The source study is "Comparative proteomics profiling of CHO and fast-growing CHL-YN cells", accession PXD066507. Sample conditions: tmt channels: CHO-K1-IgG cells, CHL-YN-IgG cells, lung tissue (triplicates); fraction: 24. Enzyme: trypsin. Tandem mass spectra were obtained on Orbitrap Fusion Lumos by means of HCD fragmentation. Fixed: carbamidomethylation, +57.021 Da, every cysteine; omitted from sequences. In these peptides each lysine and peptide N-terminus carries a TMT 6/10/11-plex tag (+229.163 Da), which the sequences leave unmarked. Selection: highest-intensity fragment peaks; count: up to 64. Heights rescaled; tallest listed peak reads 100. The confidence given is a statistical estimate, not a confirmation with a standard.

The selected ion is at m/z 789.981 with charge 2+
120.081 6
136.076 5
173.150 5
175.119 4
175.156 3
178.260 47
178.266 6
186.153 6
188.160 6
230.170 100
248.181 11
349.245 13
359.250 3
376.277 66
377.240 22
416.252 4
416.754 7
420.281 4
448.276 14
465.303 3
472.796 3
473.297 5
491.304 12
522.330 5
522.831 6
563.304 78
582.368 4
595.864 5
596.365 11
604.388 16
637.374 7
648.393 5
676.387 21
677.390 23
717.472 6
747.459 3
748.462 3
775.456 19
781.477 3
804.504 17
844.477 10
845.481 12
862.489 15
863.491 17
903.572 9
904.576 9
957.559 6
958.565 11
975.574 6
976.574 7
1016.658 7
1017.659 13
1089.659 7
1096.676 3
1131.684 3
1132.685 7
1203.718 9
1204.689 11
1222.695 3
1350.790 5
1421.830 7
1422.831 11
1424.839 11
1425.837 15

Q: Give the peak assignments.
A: 376.277 (y1 +K), 491.304 (y2 +D), 604.388 (y3 +L), 717.472 (y4 +I), 804.504 (y5 +S), 903.572 (y6 +V), 1016.658 (y7 +I), 1131.684 (y8 +D), 377.240 (b1 +F), 448.276 (b2 +A), 563.304 (b3 +D), 676.387 (b4 +I), 775.456 (b5 +V), 862.489 (b6 +S), 975.574 (b7 +I), 359.250 (y1-NH3), 473.297 (y2-H2O), 844.477 (b6-H2O), 957.559 (b7-H2O), 349.245 (a1), 420.281 (a2), 648.393 (a4), 747.459 (a5), 120.081 (immonium F), 230.170 (whole tag), 904.576 (y6 13C)

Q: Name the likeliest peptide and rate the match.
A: FADIVSILDK, confident, 99%

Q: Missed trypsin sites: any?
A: No site was missed.

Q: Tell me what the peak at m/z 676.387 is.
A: Peak at m/z 676.387, assigned b4: the first 4 residues (FADI), charge 1+.